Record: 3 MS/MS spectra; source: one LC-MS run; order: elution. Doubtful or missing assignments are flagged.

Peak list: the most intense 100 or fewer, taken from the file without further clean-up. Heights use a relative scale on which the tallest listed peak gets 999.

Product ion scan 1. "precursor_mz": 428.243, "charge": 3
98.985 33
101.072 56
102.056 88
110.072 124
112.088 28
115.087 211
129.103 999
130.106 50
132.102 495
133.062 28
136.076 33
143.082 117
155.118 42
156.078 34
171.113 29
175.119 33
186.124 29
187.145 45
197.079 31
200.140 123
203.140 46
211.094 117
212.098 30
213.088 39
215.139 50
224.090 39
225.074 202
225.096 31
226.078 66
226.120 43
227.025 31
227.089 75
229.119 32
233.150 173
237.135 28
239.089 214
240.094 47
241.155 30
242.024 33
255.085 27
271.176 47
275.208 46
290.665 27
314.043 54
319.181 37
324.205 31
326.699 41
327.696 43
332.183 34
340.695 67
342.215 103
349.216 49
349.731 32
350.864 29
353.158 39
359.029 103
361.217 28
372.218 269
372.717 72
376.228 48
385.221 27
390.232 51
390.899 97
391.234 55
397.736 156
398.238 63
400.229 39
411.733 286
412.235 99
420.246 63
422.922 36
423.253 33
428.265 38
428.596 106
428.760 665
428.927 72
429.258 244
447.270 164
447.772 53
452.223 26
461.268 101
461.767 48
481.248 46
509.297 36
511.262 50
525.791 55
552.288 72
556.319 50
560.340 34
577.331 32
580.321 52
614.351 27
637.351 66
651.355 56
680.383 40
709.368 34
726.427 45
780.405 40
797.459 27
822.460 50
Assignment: AAKAKGASHVETL - good
PTMs: none
Protein's organism: Nitrospira moscoviensis
Neutral mass: 1281.707 Da
Interpreted peaks: [(132.102, "y1"), (233.150, "y2"), (143.082, "b2"), (271.176, "b3"), (342.215, "b4"), (822.460, "b9"), (411.733, "b9^2"), (525.791, "b11^2"), (215.139, "y2-H2O"), (324.205, "b4-H2O"), (115.087, "a2"), (353.158, "internal GASH"), (102.056, "immonium E"), (110.072, "immonium H"), (412.235, "b9^2 M+1")]

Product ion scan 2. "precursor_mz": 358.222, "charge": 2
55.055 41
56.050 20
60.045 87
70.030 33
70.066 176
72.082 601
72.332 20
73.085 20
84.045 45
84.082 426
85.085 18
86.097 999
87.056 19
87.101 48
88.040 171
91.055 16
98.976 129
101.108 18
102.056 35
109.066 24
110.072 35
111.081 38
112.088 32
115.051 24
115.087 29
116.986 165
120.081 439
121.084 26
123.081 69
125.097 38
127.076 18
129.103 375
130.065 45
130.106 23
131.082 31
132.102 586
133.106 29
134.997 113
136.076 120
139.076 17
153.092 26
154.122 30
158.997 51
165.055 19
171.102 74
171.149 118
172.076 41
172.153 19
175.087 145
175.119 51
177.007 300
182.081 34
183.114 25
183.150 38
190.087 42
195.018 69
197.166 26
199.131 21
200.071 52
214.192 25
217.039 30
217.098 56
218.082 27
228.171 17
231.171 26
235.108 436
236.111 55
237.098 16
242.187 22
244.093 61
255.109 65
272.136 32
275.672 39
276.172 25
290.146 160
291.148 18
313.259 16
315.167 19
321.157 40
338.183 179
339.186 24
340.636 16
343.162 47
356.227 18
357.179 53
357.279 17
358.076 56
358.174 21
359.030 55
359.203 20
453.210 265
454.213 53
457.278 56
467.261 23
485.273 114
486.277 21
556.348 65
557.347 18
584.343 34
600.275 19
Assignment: unidentified
Neutral mass: 714.429 Da

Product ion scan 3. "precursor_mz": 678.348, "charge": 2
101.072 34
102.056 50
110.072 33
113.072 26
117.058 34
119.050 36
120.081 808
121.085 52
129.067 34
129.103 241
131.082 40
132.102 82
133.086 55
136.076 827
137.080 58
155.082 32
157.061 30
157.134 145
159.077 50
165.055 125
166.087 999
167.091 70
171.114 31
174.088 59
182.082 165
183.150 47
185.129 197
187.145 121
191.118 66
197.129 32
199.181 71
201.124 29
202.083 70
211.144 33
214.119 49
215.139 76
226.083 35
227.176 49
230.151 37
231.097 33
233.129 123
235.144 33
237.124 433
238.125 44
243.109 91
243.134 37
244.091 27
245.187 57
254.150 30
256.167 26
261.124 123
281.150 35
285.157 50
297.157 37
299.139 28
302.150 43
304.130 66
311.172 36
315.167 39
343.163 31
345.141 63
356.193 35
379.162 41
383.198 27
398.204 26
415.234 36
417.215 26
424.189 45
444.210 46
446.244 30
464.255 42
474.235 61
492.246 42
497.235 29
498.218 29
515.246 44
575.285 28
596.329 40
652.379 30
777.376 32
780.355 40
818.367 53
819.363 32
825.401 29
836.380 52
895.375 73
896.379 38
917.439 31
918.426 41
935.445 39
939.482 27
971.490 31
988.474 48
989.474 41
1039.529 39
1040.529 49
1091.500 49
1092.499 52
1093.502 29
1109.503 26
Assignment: GTYGLTENVALAF - firm
PTMs: none
Protein's organism: Nitrospira moscoviensis
Neutral mass: 1354.681 Da
Interpreted peaks: [(166.087, "y1"), (237.124, "y2"), (159.077, "b2"), (379.162, "b4"), (492.246, "b5"), (836.380, "b8"), (935.445, "b9"), (304.130, "b3-H2O"), (474.235, "b5-H2O"), (575.285, "b6-H2O"), (818.367, "b8-H2O"), (917.439, "b9-H2O"), (918.426, "b9-NH3"), (988.474, "b10-H2O"), (131.082, "a2"), (157.134, "internal AL-CO"), (171.114, "internal GL"), (185.129, "internal AL"), (187.145, "internal LT-CO"), (197.129, "internal LT-H2O"), (214.119, "internal NV"), (215.139, "internal LT"), (226.083, "internal EN-H2O"), (231.097, "internal TE"), (244.091, "internal EN"), (256.167, "internal ALA"), (285.157, "internal NVA"), (343.163, "internal ENV"), (345.141, "internal TEN"), (444.210, "internal TENV"), (102.056, "immonium E"), (120.081, "immonium F"), (136.076, "immonium Y"), (121.085, "immonium F M+1"), (137.080, "immonium Y M+1"), (167.091, "y1 M+1"), (238.125, "y2 M+1"), (819.363, "b8-H2O M+1"), (989.474, "b10-H2O M+1")]

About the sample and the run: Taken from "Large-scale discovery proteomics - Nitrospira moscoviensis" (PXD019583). Biological source: Nitrospira moscoviensis. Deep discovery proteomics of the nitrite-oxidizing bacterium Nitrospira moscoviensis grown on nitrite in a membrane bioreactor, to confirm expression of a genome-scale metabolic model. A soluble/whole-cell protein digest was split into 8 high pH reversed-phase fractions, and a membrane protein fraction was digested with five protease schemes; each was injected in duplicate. Sample details: strain: M-1; genome: NZ_CP011801.1; material: cells; medium: NOB mineral salts medium with nitrite; setting: membrane bioreactor, steady state; extract: membrane protein fraction (DDM solubilised). The digest was prepared with chymotrypsin. Instrument for these spectra: Q Exactive.